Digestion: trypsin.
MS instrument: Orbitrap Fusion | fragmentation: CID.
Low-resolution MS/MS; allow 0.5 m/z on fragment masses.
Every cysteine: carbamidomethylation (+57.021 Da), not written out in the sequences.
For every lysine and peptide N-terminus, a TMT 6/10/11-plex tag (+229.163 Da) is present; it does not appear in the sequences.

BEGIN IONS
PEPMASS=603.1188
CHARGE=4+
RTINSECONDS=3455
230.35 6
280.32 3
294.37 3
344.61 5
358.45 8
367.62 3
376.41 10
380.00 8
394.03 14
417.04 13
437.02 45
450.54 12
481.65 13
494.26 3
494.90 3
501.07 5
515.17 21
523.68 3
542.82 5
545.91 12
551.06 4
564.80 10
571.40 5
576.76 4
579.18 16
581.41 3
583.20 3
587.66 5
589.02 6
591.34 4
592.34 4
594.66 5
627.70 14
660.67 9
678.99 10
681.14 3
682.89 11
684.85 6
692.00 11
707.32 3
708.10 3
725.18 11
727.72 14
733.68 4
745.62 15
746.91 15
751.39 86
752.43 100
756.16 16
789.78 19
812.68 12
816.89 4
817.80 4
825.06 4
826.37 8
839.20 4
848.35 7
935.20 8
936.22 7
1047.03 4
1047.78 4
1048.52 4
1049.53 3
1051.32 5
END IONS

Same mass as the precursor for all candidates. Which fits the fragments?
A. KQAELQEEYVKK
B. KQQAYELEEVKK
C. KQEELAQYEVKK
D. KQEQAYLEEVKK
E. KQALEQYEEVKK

Select E (KQALEQYEEVKK).

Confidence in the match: confident, 99%
Labelled peaks:
m/z 376.41: y1+
m/z 733.68: y2+
m/z 417.04: y3++
m/z 481.65: y4++
m/z 545.91: y5++
m/z 627.70: y6++
m/z 756.16: y8++
m/z 812.68: y9++
m/z 394.03: b3++
m/z 450.54: b4++
m/z 515.17: b5++
m/z 579.18: b6++
m/z 660.67: b7++
m/z 725.18: b8++
m/z 789.78: b9++
m/z 678.99: b11+++
m/z 746.91: y8-H2O++